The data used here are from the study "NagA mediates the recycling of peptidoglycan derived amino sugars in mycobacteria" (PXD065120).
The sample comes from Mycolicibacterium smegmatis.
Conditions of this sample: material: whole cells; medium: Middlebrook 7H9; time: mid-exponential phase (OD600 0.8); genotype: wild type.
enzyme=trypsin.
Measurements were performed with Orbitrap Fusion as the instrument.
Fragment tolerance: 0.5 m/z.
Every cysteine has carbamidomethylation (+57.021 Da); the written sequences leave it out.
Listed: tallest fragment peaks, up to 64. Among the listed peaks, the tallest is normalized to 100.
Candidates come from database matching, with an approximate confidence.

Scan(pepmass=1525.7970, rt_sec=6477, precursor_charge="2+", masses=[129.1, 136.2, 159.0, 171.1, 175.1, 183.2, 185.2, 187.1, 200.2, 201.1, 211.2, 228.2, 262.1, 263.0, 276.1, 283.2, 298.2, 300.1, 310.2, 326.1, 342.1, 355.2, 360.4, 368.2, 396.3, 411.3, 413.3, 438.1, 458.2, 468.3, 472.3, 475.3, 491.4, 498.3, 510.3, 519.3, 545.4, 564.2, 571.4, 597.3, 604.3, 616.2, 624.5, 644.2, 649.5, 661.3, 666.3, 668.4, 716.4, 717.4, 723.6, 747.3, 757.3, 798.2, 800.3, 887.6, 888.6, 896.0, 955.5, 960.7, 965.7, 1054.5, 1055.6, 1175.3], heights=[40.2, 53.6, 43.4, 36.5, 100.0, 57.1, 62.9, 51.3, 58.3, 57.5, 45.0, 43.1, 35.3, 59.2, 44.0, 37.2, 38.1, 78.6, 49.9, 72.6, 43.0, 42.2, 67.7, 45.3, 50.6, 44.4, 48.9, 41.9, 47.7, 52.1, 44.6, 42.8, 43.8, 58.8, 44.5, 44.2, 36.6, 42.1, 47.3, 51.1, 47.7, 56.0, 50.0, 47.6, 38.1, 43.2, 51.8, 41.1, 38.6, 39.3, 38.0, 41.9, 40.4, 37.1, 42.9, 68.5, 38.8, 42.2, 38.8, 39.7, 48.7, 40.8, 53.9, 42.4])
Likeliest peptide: EVFDLLEHAPIDVAVMTAPDGTLAGVLTR
Match confidence: 90%
PTMs: none | Chemical formula: C136H220N34O43S | Precursor mass error: +0.0 ppm | Backbone bonds with an ion: 9 of 28 | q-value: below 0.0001 | From protein: GMP reductase (guaB1, A0QYE8) | Position in protein: 168-196
Marked peaks: 175.1 = y1; 887.6 = y9; 616.2 = y6; 604.3 = b5; 276.1 = y2; 491.4 = b4; 1054.5 = b9; 717.4 = b6; 888.6 = y9 isotope; 545.4 = y5